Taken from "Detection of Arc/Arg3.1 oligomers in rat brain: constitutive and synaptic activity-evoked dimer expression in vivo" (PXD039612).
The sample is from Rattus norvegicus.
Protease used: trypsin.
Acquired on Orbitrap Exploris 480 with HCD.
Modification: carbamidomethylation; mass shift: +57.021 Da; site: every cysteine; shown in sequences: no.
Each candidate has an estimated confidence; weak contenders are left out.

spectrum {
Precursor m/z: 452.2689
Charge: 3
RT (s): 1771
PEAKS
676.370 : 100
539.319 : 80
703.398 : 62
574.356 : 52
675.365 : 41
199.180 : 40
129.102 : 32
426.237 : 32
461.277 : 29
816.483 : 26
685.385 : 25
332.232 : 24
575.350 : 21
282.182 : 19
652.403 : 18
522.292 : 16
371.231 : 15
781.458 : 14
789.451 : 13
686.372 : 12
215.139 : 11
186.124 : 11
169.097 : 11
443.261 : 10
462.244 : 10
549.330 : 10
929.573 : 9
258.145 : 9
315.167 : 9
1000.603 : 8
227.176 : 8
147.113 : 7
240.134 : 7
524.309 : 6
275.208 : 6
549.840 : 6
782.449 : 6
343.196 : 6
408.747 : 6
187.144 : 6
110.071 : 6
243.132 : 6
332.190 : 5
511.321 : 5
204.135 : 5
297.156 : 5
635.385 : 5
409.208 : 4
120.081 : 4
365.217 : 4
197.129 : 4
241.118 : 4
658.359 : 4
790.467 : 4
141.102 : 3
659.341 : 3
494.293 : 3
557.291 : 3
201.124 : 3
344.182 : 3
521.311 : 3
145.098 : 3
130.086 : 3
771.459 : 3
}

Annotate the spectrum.
m/z 129.10: y(1)-H2O
m/z 130.09: y(1)-NH3
m/z 147.11: y(1)
m/z 169.10: b(3)-H2O++
m/z 186.12: internal-GK
m/z 199.18: internal-LL-CO
m/z 215.14: internal-LE-CO
m/z 227.18: internal-LL
m/z 240.13: b(2)-H2O
m/z 241.12: b(2)-NH3
m/z 243.13: internal-LE
m/z 258.15: b(2)
m/z 275.21: y(2)
m/z 282.18: internal-PAL
m/z 297.16: internal-EGK-H2O
m/z 315.17: internal-EGK
m/z 332.23: y(3)
m/z 343.20: y(6)-H2O++
m/z 408.75: y(7)++
m/z 409.21: b(4)-NH3
m/z 426.24: b(4)
m/z 443.26: y(4)-H2O
m/z 461.28: y(4)
m/z 511.32: a(5)
m/z 521.31: b(5)-H2O
m/z 522.29: b(5)-NH3
m/z 524.31: internal-PALLE
m/z 539.32: b(5)
m/z 549.33: y(10)++
m/z 574.36: y(5)
m/z 635.39: b(6)-NH3
m/z 652.40: b(6)
m/z 685.39: y(6)-H2O
m/z 686.37: y(6)-NH3
m/z 703.40: y(6)
m/z 816.48: y(7)
m/z 929.57: y(8)
m/z 1000.60: y(9)

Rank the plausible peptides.
* KEPALLELEGKK (0.99)

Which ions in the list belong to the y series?
y1, y2, y3, y4, y5, y6, y7, y8, y9 and y10.

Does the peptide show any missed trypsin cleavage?
2, C-terminal to K1 and K11.

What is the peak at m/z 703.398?
Identity of m/z 703.398: y(6) - the last 6 residues (ELEGKK), charge 1+.